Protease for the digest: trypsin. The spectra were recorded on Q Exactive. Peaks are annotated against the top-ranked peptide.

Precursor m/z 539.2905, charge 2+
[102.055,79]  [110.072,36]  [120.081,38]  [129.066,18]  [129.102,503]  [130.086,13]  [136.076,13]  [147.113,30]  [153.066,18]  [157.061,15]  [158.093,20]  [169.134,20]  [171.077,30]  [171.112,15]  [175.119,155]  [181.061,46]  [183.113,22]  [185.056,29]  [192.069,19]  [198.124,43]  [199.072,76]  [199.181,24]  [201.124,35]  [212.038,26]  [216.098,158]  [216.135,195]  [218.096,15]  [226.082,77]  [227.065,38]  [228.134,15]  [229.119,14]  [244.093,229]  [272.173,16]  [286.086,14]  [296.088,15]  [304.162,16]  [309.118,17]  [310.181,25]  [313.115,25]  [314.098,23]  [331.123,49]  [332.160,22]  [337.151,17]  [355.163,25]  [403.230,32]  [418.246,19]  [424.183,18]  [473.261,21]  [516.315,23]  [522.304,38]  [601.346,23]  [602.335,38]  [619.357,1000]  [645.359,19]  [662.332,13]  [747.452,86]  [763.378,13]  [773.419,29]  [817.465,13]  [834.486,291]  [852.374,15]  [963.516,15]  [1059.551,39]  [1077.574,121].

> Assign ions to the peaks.
  102.055 imm(E)
  120.081 imm(F)
  158.093 y1-NH3
  175.119 y1
  198.124 internal SK-H2O
  216.098 a2
  216.135 internal SK
  226.082 b2-H2O
  227.065 b2-NH3
  244.093 b2
  310.181 y5²⁺
  313.115 b3-H2O
  314.098 b3-NH3
  331.123 b3
  332.160 internal PSF
  418.246 y3-NH3
  473.261 y8-H2O²⁺
  522.304 y4
  601.346 y5-H2O
  602.335 y5-NH3
  619.357 y5
  747.452 y6
  817.465 y7-NH3
  834.486 y7
  1077.574 prec

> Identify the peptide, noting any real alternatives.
{"NESKPSFIR": "99%"}

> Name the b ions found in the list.
b2 and b3.

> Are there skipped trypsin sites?
Zero.

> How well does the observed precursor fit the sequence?
We calculate m/z 539.2880, so the error is +4.6 ppm.

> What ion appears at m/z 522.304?
The peak at m/z 522.304 is the ion y4, which here means the last 4 residues (SFIR), charge 1+.